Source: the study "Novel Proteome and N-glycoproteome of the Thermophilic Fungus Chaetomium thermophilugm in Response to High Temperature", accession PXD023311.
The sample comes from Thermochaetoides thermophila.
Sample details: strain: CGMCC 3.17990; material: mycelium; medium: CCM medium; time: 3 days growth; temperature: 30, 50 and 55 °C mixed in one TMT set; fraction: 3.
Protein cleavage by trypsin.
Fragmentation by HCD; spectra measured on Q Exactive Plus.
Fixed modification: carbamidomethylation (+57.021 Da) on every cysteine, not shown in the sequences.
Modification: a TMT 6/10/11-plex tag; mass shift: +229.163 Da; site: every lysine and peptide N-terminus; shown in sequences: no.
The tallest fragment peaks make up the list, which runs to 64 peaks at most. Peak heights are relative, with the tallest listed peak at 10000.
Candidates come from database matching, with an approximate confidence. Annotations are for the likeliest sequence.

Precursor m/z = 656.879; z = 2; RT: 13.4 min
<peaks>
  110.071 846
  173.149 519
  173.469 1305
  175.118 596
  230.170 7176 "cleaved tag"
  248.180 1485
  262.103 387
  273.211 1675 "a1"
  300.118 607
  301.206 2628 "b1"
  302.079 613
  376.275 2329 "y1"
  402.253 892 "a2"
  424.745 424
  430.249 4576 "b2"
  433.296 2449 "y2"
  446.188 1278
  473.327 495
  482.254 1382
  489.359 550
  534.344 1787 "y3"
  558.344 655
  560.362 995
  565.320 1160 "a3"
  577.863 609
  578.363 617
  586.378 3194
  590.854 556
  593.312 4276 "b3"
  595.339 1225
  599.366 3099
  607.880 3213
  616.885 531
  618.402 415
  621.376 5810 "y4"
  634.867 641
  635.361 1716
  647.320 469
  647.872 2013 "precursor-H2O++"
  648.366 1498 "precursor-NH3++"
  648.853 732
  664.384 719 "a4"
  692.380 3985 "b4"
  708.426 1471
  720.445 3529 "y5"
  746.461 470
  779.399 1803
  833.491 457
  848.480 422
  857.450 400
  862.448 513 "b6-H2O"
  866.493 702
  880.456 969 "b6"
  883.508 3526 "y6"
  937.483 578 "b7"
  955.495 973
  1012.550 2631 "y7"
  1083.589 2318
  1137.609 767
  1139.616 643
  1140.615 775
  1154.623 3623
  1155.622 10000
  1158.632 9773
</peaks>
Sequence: AEYVSTGK
Certainty: 0.99
Formula: C53[13C]8H99N11[15N]2O18
Source protein: ESCRT-II complex subunit VPS25 (CTHT_0043710, G0S8W9)
Location: 149-156